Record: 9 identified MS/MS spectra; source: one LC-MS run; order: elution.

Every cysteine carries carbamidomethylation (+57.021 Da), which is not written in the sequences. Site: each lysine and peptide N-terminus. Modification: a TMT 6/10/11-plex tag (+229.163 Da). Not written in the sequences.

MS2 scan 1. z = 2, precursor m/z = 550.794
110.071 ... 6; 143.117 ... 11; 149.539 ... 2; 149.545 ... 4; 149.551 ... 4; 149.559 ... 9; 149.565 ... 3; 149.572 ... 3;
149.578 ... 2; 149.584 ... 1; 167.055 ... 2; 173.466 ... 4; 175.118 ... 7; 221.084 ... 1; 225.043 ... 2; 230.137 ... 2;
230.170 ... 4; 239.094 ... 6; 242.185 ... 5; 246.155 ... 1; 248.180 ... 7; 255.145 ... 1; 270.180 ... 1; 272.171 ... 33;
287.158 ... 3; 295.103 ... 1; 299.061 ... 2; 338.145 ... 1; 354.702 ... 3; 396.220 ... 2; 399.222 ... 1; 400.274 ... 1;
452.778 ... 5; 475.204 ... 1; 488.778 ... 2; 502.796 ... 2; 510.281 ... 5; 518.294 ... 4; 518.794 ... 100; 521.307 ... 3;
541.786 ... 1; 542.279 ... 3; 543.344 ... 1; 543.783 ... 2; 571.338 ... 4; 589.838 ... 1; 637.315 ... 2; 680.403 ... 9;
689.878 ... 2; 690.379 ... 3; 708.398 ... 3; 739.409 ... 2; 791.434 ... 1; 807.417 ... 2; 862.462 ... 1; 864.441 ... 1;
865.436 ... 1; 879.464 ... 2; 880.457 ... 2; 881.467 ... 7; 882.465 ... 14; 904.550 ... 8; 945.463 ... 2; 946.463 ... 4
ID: GLGNHM(ox)AR
Chance of being right: 90%
Other candidates: nothing close
Mods: oxidation on M6
Calculated mass: 1099.5760 Da
Protein match: Uncharacterized protein (CTHT_0044120, G0S908)
Protein positions: 96-103
Observed mass: 1099.573 Da
Stretches of unproven order: G1-L2, G3-N4
Ion assignments: 110.07 = immonium H; 175.12 = y1; 230.17 = whole tag; 246.16 = y2; 354.70 = b5 2+; 400.27 = b2; 518.79 = precursor-CH4SO 2+; 541.79 = precursor-H2O 2+; 542.28 = precursor-NH3 2+; 543.34 = a4; 571.34 = b4; 637.32 = y6-CH4SO; 680.40 = a5; 690.38 = b5-H2O; 708.40 = b5; 791.43 = b6-CH4SO

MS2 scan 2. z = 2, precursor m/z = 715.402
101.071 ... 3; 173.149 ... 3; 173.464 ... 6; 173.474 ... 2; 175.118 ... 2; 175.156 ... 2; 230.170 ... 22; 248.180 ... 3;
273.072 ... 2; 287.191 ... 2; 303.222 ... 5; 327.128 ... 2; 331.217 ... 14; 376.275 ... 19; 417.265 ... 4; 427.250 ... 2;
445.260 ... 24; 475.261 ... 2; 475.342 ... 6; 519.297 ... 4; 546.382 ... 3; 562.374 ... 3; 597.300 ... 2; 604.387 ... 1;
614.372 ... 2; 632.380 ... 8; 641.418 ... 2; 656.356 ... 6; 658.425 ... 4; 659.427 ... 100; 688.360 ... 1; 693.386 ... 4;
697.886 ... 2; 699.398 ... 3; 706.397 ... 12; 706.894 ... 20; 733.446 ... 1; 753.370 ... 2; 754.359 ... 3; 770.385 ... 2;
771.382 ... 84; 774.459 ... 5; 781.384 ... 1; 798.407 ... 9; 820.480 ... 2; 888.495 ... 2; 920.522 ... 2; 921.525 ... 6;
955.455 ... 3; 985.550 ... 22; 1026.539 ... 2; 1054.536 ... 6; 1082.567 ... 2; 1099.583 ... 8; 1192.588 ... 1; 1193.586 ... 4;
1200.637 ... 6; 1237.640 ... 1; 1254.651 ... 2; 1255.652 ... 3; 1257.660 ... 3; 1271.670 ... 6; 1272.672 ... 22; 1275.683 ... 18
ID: TNPNDPSVK
Chance of being right: 99%
Other candidates: nothing close
Mods: only the fixed ones
Calculated mass: 1428.7978 Da
Protein match: Delta(14)-sterol reductase (CTHT_0022090, G0S405)
Protein positions: 351-359
Observed mass: 1428.789 Da
Stretches of unproven order: none
Ion assignments: 230.17 = whole tag; 303.22 = a1; 327.13 = internal PND; 331.22 = b1; 376.28 = y1; 417.27 = a2; 427.25 = b2-H2O; 445.26 = b2; 475.34 = y2; 562.37 = y3; 641.42 = y4-H2O; 656.36 = b4; 659.43 = y4; 706.40 = precursor-H2O 2+; 706.89 = precursor-NH3 2+; 753.37 = b5-H2O; 754.36 = b5-NH3; 771.38 = b5; 774.46 = y5; 888.50 = y6; 985.55 = y7; 1026.54 = a8; 1054.54 = b8; 1082.57 = y8-NH3; 1099.58 = y8

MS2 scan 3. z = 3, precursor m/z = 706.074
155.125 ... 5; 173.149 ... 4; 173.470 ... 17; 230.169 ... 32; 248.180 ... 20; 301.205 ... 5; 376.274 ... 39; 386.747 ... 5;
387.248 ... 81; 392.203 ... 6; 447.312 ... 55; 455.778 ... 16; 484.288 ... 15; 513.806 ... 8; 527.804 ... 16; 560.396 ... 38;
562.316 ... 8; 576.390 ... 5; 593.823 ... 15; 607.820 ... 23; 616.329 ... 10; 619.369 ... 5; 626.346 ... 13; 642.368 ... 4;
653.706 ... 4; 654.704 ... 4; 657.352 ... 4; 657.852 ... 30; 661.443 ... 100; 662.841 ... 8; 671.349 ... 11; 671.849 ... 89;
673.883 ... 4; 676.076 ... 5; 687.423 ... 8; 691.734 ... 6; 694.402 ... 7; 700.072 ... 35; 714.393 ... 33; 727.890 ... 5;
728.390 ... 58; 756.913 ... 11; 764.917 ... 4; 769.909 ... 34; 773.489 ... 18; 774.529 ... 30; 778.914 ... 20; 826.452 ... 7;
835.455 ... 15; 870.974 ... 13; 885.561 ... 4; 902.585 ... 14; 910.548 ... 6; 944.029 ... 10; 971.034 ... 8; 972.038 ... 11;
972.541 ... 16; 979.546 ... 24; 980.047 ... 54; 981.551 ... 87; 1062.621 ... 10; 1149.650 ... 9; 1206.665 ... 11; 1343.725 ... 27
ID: AKDHGSCQITIAK
Chance of being right: 99%
Other candidates: nothing close
Mods: only the fixed ones
Calculated mass: 2115.2079 Da
Protein match: 40S ribosomal protein S21-like protein (CTHT_0074200, G0SI21)
Protein positions: 26-38
Observed mass: 2115.200 Da
Stretches of unproven order: K2-D3
Ion assignments: 230.17 = whole tag; 301.21 = b1; 376.27 = y1; 387.25 = b3 2+; 447.31 = y2; 455.78 = b4 2+; 484.29 = b5 2+; 527.80 = b6 2+; 560.40 = y3; 607.82 = b7 2+; 661.44 = y4; 662.84 = b8-H2O 2+; 671.85 = b8 2+; 700.07 = precursor-H2O 3+; 728.39 = b9 2+; 769.91 = b10-H2O 2+; 773.49 = b3; 774.53 = y5; 778.91 = b10 2+; 826.45 = b11-H2O 2+; 835.46 = b11 2+; 870.97 = b12 2+; 885.56 = y6-NH3; 902.59 = y6; 910.55 = b4; 1062.62 = y7; 1149.65 = y8; 1206.67 = y9; 1343.73 = y10

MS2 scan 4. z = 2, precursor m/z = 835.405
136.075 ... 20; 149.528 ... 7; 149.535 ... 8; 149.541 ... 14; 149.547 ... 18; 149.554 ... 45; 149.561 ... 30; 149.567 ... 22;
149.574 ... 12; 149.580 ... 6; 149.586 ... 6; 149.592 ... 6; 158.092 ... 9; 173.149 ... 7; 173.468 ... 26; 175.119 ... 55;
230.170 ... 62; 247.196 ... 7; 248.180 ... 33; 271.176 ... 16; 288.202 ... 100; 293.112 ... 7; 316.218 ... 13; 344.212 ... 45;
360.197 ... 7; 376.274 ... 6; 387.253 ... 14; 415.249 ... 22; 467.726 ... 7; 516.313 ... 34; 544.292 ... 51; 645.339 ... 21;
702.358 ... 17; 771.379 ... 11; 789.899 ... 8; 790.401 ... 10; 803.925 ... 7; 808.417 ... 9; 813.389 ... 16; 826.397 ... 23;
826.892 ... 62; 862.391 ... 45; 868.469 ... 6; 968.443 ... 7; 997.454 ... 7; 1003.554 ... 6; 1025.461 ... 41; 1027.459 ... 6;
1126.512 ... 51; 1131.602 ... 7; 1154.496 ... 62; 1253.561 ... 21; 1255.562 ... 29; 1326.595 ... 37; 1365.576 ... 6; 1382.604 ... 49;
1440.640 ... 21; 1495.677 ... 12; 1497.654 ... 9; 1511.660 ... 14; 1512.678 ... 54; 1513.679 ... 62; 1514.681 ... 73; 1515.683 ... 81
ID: NAETGCYEVEIR
Chance of being right: 99%
Other candidates: nothing close
Mods: only the fixed ones
Calculated mass: 1668.7980 Da
Protein match: 60S ribosomal protein l9-like protein (CTHT_0009740, G0S0E5)
Protein positions: 143-154
Observed mass: 1668.795 Da
Stretches of unproven order: none
Ion assignments: 136.08 = immonium Y; 158.09 = y1-NH3; 175.12 = y1; 230.17 = whole tag; 271.18 = y2-NH3; 288.20 = y2; 293.11 = internal YE; 316.22 = a1; 344.21 = b1; 387.25 = a2; 415.25 = b2; 516.31 = y4; 544.29 = b3; 645.34 = b4; 702.36 = b5; 790.40 = y6-H2O; 808.42 = y6; 826.40 = precursor-H2O 2+; 826.89 = precursor-NH3 2+; 862.39 = b6; 968.44 = y7; 997.45 = a7; 1025.46 = b7; 1126.51 = y9; 1154.50 = b8; 1253.56 = b9; 1255.56 = y10; 1326.60 = y11; 1365.58 = b10-NH3; 1382.60 = b10; 1495.68 = b11

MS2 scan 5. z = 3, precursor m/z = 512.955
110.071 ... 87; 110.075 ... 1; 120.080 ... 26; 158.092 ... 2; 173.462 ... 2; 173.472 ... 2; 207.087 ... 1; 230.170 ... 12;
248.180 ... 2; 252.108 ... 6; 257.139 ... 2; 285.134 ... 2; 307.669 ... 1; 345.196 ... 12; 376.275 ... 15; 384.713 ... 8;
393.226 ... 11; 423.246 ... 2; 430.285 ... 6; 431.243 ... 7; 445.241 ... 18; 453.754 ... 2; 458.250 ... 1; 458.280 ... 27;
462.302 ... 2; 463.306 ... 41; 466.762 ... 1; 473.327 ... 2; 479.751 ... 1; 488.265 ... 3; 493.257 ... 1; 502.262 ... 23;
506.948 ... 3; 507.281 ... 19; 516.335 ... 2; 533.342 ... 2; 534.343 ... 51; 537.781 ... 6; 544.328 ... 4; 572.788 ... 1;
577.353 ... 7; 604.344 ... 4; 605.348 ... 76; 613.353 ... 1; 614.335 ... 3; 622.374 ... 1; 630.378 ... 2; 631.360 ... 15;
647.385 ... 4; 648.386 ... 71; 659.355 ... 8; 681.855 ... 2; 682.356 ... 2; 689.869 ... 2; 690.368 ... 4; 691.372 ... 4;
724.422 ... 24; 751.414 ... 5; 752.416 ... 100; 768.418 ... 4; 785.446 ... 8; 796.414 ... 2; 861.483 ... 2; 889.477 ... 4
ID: DIFFHNASK
Chance of being right: 99%
Other candidates: nothing close
Mods: only the fixed ones
Calculated mass: 1535.8502 Da
Protein match: Carboxylic ester hydrolase (CTHT_0020750, G0S3E7)
Protein positions: 394-402
Observed mass: 1535.843 Da
Stretches of unproven order: none
Ion assignments: 110.07 = immonium H; 120.08 = immonium F; 230.17 = whole tag; 252.11 = internal HN; 257.14 = internal FH-CO; 285.13 = internal FH; 345.20 = b1; 376.28 = y1; 384.71 = y5-NH3 2+; 393.23 = y5 2+; 430.29 = a2; 445.24 = b5 2+; 458.25 = y6-NH3 2+; 458.28 = b2; 463.31 = y2; 466.76 = y6 2+; 493.26 = b6-H2O 2+; 502.26 = b6 2+; 506.95 = precursor-H2O 3+; 507.28 = precursor-NH3 3+; 516.34 = y3-H2O; 534.34 = y3; 537.78 = b7 2+; 572.79 = b8-NH3 2+; 577.35 = a3; 605.35 = b3; 630.38 = y4-H2O; 631.36 = y4-NH3; 648.39 = y4; 724.42 = a4; 752.42 = b4; 768.42 = y5-NH3; 785.45 = y5; 861.48 = a5; 889.48 = b5

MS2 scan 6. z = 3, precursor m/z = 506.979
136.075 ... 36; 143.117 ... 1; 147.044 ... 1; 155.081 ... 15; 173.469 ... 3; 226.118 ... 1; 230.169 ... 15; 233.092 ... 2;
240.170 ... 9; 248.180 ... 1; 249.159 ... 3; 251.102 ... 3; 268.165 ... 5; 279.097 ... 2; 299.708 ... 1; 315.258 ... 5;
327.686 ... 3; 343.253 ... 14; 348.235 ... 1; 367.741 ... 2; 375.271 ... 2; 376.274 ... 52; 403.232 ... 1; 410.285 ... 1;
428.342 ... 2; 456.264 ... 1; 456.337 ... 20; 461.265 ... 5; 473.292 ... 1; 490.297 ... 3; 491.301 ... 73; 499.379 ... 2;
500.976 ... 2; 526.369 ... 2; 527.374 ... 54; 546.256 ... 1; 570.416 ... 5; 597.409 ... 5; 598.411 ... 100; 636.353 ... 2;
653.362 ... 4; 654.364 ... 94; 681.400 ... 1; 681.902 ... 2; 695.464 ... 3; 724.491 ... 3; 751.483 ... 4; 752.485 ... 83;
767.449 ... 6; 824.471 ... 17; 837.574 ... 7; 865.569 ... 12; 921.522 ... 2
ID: IIAAPGIYDK
Chance of being right: 99%
Other candidates: nothing close
Mods: only the fixed ones
Calculated mass: 1517.9223 Da
Protein match: aldehyde dehydrogenase (NAD(+)) (CTHT_0012800, G0S195)
Protein positions: 363-372
Observed mass: 1517.915 Da
Stretches of unproven order: none
Ion assignments: 136.08 = immonium Y; 155.08 = internal PG; 226.12 = internal APG; 230.17 = whole tag; 251.10 = internal YD-CO; 268.17 = internal PGI; 279.10 = internal YD; 315.26 = a1; 327.69 = y3 2+; 343.25 = b1; 376.27 = y1; 428.34 = a2; 456.34 = b2; 461.27 = y6 2+; 473.29 = y2-H2O; 491.30 = y2; 499.38 = a3; 500.98 = precursor-H2O 3+; 527.37 = b3; 546.26 = internal PGIYD; 570.42 = a4; 598.41 = b4; 636.35 = y3-H2O; 654.36 = y3; 695.46 = b5; 724.49 = a6; 752.49 = b6; 767.45 = y4; 824.47 = y5; 837.57 = a7; 865.57 = b7; 921.52 = y6

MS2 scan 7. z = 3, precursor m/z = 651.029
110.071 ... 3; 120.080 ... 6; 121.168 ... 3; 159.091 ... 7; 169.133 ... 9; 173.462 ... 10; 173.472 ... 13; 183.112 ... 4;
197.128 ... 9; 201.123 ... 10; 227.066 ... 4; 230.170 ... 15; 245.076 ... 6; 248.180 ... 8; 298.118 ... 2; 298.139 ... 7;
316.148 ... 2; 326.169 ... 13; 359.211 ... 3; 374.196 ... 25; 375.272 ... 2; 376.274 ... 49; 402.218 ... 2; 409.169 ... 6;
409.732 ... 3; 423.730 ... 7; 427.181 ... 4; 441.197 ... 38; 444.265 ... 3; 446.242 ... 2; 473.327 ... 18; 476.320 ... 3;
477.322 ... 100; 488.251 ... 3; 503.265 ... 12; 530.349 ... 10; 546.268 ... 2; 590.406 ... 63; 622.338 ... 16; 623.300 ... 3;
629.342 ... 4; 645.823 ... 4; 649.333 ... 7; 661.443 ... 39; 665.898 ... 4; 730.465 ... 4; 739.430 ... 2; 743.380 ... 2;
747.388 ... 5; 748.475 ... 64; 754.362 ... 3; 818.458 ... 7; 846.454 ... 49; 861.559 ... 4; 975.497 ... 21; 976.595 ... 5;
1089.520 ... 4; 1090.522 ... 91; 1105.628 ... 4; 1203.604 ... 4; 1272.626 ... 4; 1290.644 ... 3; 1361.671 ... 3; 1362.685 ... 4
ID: ESGFPVEDISAITK
Chance of being right: 99%
Other candidates: nothing close
Mods: only the fixed ones
Calculated mass: 1950.0716 Da
Protein match: Putative bifunctional purine biosynthesis protein (CTHT_0057880, G0SCN7)
Protein positions: 43-56
Observed mass: 1950.065 Da
Stretches of unproven order: F4-P5
Ion assignments: 120.08 = immonium F; 169.13 = internal PV-CO; 183.11 = internal IS-H2O; 197.13 = internal PV; 201.12 = internal IS; 227.07 = internal ED-H2O; 230.17 = whole tag; 245.08 = internal ED; 298.14 = internal DIS-H2O; 316.15 = internal DIS; 326.17 = internal PVE; 359.21 = b1; 376.27 = y1; 441.20 = internal PVED; 446.24 = b2; 477.32 = y2; 503.27 = b3; 590.41 = y3; 661.44 = y4; 730.47 = y5-H2O; 747.39 = b5; 748.48 = y5; 818.46 = a6; 846.45 = b6; 861.56 = y6; 975.50 = b7; 1090.52 = b8; 1105.63 = y8; 1203.60 = b9; 1272.63 = b10-H2O; 1290.64 = b10; 1361.67 = b11; 1362.69 = b11 isotope

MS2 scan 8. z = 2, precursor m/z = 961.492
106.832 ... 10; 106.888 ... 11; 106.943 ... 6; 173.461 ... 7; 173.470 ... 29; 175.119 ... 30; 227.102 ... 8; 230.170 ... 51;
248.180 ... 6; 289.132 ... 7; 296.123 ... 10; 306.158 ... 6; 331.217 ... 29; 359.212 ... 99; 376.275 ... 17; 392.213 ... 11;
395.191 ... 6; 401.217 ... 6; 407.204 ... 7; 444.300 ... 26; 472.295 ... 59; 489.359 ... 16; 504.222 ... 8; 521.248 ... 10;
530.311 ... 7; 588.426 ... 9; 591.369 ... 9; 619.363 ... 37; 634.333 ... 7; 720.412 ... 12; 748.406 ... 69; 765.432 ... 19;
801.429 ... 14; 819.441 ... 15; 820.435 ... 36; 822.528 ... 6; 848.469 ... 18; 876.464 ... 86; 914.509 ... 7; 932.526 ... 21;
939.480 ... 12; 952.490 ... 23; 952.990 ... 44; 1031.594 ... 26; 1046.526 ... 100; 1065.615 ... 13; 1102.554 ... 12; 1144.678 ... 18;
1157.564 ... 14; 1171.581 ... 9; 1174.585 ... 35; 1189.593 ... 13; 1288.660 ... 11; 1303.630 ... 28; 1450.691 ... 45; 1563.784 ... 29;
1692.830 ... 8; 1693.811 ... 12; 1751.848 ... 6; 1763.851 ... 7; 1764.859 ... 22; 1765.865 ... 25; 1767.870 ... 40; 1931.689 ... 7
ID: EIFEQPESVINTMR
Chance of being right: 99%
Other candidates: nothing close
Mods: only the fixed ones
Calculated mass: 1920.9818 Da
Protein match: glutamine--fructose-6-phosphate transaminase (isomerizing) (CTHT_0003740, G0RZP9)
Protein positions: 398-411
Observed mass: 1920.969 Da
Stretches of unproven order: P6-E7
Ion assignments: 175.12 = y1; 227.10 = internal PE; 230.17 = whole tag; 289.13 = y2-NH3; 306.16 = y2; 331.22 = a1; 359.21 = b1; 407.20 = y3; 444.30 = a2; 472.30 = b2; 504.22 = y4-NH3; 521.25 = y4; 591.37 = a3; 619.36 = b3; 634.33 = y5; 720.41 = a4; 748.41 = b4; 820.44 = y7; 848.47 = a5; 876.46 = b5; 952.49 = precursor-H2O 2+; 952.99 = precursor-NH3 2+; 1046.53 = y9; 1102.55 = b7; 1157.56 = y10-NH3; 1171.58 = b8-H2O; 1174.59 = y10; 1189.59 = b8; 1288.66 = b9; 1303.63 = y11; 1450.69 = y12; 1563.78 = y13

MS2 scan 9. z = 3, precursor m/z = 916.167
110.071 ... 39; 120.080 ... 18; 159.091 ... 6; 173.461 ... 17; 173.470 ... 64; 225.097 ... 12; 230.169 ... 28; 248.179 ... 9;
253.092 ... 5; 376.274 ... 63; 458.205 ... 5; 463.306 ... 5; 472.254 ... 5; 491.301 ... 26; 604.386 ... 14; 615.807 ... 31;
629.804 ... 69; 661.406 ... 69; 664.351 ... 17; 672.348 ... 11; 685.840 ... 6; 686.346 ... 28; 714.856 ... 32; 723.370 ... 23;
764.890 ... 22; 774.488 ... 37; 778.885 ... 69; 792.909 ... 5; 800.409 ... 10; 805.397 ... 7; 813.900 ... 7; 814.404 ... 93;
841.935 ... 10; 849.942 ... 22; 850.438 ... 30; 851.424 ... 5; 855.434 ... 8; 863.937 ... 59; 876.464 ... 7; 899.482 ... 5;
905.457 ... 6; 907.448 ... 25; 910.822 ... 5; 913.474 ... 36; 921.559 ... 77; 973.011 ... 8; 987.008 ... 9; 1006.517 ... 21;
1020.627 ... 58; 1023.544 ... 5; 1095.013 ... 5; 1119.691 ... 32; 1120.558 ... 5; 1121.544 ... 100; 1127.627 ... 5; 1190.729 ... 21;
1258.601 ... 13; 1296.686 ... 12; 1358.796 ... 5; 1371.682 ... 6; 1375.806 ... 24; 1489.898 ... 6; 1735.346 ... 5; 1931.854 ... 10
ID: TEGFWGVDHLGQAVVFLGLDK
Chance of being right: 99%
Other candidates: nothing close
Mods: only the fixed ones
Calculated mass: 2745.4896 Da
Protein match: Glutathione S-transferase kappa (CTHT_0002970, G0RZH4)
Protein positions: 194-214
Observed mass: 2745.479 Da
Stretches of unproven order: T1-F4, W5-G6
Ion assignments: 110.07 = immonium H; 120.08 = immonium F; 159.09 = immonium W; 225.10 = internal DH-CO; 230.17 = whole tag; 253.09 = internal DH; 376.27 = y1; 458.21 = internal WGVD; 491.30 = y2; 604.39 = y3; 629.80 = b9 2+; 661.41 = y4; 664.35 = b4; 686.35 = b10 2+; 714.86 = b11 2+; 774.49 = y5; 778.89 = b12 2+; 805.40 = b13-H2O 2+; 814.40 = b13 2+; 863.94 = b14 2+; 907.45 = b6; 913.47 = b15 2+; 921.56 = y6; 987.01 = b16 2+; 1006.52 = b7; 1020.63 = y7; 1119.69 = y8; 1121.54 = b8; 1190.73 = y9; 1258.60 = b9; 1358.80 = y11-NH3; 1371.68 = b10; 1375.81 = y11

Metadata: The sample material stems from Thermochaetoides thermophila. Sample conditions: strain: CGMCC 3.17990; material: mycelium; medium: CCM medium; time: 3 days growth; temperature: 30, 50 and 55 °C mixed in one TMT set; fraction: 14. Peptides were produced with trypsin as the protease. How were the spectra acquired? On Q Exactive Plus, using HCD.